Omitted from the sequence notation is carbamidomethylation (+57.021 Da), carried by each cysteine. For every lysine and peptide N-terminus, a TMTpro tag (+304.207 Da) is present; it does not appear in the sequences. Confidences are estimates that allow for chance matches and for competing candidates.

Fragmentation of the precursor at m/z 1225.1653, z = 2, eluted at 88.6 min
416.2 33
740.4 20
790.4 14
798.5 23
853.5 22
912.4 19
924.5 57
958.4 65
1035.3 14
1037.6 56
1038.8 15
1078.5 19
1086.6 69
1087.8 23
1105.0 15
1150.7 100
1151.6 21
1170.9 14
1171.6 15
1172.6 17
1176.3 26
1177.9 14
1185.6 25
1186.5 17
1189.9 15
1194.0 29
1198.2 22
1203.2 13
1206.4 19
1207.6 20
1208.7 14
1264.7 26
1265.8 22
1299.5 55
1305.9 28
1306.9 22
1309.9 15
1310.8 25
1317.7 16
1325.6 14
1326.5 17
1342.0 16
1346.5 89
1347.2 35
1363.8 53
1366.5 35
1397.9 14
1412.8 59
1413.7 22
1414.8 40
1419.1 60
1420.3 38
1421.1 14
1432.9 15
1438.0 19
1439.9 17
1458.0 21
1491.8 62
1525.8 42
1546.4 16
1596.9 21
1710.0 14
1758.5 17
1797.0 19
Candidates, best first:
1. SNFSLAILNVGAPAAGMN[Deamidated]AAVR (95%)
Formula: C101[13C]7H178N28[15N]2O32S
Mass error: +1.7 ppm
Explained intensity: 51%
Bonds covered: 11 of 21
Source protein: ATP-dependent 6-phosphofructokinase, liver type (PFKL, P17858)
Location: 398-419
Ions assigned: y4+ 416.2, b4+ 740.4, y8+ 790.4, b5+ 853.5, b6+ 924.5, y10+ 958.4, b7+ 1037.6, b7+ M+1 1038.8, y12+ 1086.6, y12+ M+1 1087.8, b8+ 1150.7, b8+ M+1 1151.6, y13+ 1185.6, y13+ M+1 1186.5, b9+ 1264.7, b9+ M+1 1265.8, y14+ 1299.5, b10+ 1363.8, y15+ 1412.8, y15+ M+1 1413.7, b12+ 1491.8, y16+ 1525.8, y17+ 1596.9, y18+ 1710.0, y19+ 1797.0

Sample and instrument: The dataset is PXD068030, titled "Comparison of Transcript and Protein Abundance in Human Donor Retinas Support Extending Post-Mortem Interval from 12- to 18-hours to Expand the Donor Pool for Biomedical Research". Sample organism: Homo sapiens. Conditions of this sample: material: retina (macular punch inferior to fovea); mixed in multiplex: post-mortem interval 12 h and 18 h, 7 donors; fraction: high pH fraction 32% acetonitrile. Cleavage enzyme: trypsin. Instrument used: Orbitrap Eclipse. Fragmentation used: CID. Fragment masses are of low resolution, good to about 0.5 m/z.